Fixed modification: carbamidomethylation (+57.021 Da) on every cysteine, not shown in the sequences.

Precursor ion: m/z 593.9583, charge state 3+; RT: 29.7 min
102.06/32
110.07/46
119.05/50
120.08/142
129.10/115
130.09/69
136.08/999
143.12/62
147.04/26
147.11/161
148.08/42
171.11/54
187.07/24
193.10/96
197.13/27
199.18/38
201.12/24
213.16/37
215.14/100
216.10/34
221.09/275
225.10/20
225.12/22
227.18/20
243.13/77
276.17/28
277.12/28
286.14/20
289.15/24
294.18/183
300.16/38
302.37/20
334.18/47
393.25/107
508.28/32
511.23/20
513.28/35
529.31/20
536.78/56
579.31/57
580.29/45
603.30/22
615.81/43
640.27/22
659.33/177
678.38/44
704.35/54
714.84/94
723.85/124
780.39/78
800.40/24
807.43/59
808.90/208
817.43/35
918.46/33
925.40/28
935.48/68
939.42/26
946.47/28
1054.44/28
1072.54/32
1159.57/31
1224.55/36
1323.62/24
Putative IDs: {"YGLESASHQEVADVFK": "very strong, 99%"}
Modified residues: none | Elemental formula: C79H118N20O27 | Bond coverage: 15 of 15 | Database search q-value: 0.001 | Measured neutral mass: 1778.853 Da | Order not shown by the fragments: none
Ions assigned: 147.11 (y1); 294.18 (y2); 393.25 (y3); 197.13 (y3(2+)); 508.28 (y4); 579.31 (y5); 678.38 (y6); 807.43 (y7); 935.48 (y8); 1072.54 (y9); 536.78 (y9(2+)); 1159.57 (y10); 580.29 (y10(2+)); 615.81 (y11(2+)); 659.33 (y12(2+)); 723.85 (y13(2+)); 780.39 (y14(2+)); 808.90 (y15(2+)); 221.09 (b2); 334.18 (b3); 129.10 (y1-18); 130.09 (y1-17); 276.17 (y2-18); 918.46 (y8-17); 714.84 (y13-18(2+)); 193.10 (a2); 143.12 (int. GL-28); 171.11 (int. GL); 187.07 (int. AD); 215.14 (int. LE-28); 225.10 (int. SH); 225.12 (int. LE-18); 243.13 (int. LE); 286.14 (int. VAD); 300.16 (int. GLE); 102.06 (E immonium); 110.07 (H immonium); 120.08 (F immonium); 136.08 (Y immonium)

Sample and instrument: Source species: Legionella pneumophila. The peptides come from proteins digested with trypsin. The spectra come from Q Exactive, and fragmentation was by HCD.